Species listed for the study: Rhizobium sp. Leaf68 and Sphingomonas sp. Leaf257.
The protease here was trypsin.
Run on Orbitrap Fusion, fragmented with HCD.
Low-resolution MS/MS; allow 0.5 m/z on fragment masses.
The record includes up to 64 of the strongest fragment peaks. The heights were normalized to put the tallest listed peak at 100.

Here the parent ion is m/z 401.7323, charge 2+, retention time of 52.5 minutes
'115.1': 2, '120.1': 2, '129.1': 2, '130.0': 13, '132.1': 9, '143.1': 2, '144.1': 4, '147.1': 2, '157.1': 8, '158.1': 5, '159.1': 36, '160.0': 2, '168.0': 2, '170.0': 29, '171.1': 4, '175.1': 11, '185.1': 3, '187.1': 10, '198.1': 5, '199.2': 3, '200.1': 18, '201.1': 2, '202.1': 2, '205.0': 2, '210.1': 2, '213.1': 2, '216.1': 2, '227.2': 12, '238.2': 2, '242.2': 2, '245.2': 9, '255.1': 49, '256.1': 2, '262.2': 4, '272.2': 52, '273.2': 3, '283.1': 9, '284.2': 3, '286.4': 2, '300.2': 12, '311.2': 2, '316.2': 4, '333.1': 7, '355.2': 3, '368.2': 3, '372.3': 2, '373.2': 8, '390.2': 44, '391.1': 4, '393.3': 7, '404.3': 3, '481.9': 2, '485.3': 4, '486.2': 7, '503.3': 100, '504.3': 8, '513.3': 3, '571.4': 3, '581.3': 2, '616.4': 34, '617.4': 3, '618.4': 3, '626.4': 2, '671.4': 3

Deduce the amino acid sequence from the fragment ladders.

The precursor, m/z 401.7323 with charge state 2+, has neutral mass 801.450 Da.

y series, C-terminal end first, starting from the mass of water plus a proton (19.018):
y1 175.1: +156.1 = R
y2 262.2: +87.1 = S
y3 333.1: +70.9 = A
y4 390.2: +57.1 = G
y5 503.3: +113.1 = L/I
y6 616.4: +113.1 = L/I
MH+ minus the last y ion: 186.1 = W

This spectrum was matched to WLIGASR, which has a computed mass of 801.450 Da. Telling L from I takes more than these masses.

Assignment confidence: confident
Marked peaks:
- y1-H2O, 157.1
- y1, 175.1
- y2-NH3, 245.2
- y2, 262.2
- a2, 272.2
- b2-NH3, 283.1
- b2, 300.2
- y3-NH3, 316.2
- y3, 333.1
- y4-NH3, 373.2
- y4, 390.2
- y4 isotope, 391.1
- y5-H2O, 485.3
- y5-NH3, 486.2
- y5, 503.3
- y5 isotope, 504.3
- y6, 616.4
- y6 isotope, 617.4